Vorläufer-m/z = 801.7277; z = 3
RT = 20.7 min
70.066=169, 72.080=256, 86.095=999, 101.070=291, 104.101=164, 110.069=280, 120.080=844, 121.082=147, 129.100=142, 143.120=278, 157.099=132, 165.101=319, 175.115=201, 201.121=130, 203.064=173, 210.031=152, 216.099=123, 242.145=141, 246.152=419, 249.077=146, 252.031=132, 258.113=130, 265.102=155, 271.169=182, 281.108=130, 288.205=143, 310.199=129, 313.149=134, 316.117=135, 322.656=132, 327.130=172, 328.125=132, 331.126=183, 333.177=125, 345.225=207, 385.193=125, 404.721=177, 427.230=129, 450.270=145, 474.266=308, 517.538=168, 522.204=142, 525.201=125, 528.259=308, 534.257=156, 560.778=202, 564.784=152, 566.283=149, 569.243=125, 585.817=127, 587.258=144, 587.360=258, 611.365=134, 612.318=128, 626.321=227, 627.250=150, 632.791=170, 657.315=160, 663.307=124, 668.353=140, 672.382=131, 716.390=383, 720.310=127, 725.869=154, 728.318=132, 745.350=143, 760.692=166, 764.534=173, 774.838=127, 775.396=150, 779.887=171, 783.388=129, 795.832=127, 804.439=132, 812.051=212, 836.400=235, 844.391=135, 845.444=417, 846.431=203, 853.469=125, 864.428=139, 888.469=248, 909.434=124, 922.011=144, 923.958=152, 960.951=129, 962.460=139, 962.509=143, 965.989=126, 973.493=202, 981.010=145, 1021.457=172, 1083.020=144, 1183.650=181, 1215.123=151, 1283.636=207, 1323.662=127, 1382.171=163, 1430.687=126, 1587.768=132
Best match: FVHLLDQSDLDFQEELEVAR [confident, 99%]
Modified residues: none; Calculated monoisotopic mass: 2402.1754 Da; Mass error: -5.9 ppm; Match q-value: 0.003; Measured neutral mass: 2402.161 Da
Interpreted peaks:
ion	m/z
imm. L/I	86.10
imm. F	120.08
y2	246.15
y7	845.44
y6	716.39
y4	474.27
b9++	528.26
imm. Q	101.07
imm. H	110.07
y5	587.36
imm. V	72.08
b11	1283.64
y3	345.23
y9++	560.78
y8	973.49
internal DQS	331.13
b17-NH3++	1021.46
b13++	779.89
imm. F iso1	121.08
b14++	844.39
b7++	427.23
b12	1430.69
b7	853.47

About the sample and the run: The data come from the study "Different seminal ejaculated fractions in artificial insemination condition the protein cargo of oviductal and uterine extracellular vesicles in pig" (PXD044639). Organism(s): Sus scrofa domesticus. Recorded for this sample: strain: Large White x Landrace crossbred sows; time: day 6 after onset of estrus or insemination; method: Agilent 6550 Q-TOF, reversed-phase C18, positive ESI, auto MS/MS. The digestion used trypsin. Frag. method: CID.